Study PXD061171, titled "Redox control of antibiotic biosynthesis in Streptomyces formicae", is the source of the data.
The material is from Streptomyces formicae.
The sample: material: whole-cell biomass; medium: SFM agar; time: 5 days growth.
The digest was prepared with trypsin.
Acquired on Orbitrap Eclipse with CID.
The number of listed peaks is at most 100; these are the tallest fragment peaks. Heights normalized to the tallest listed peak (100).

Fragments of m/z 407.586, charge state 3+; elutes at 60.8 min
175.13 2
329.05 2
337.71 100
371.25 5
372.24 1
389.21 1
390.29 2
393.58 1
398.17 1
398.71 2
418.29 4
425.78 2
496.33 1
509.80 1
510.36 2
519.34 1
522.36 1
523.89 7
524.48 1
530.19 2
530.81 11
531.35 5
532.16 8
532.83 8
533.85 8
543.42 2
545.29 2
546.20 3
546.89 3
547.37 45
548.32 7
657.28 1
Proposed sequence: [TMTpro]-LEFRPVR, fairly confident
Molecular formula: C50[13C]7H94N14[15N]2O13
Monoisotopic mass: 1219.7362 Da
Share of listed intensity explained: 46%
Backbone bonds with an ion: 3 of 6
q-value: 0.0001
Source protein: Protein-export membrane protein SecD (KY5_0190c, A0A291Q132)
Protein positions: 43-49
Organism: Streptomyces formicae
Stretches of unproven order: F3-R4, P5-R7
Annotation:
y(5)^2 337.71
y(3) 371.25
a(1) 390.29
b(1) 418.29
a(2) 519.34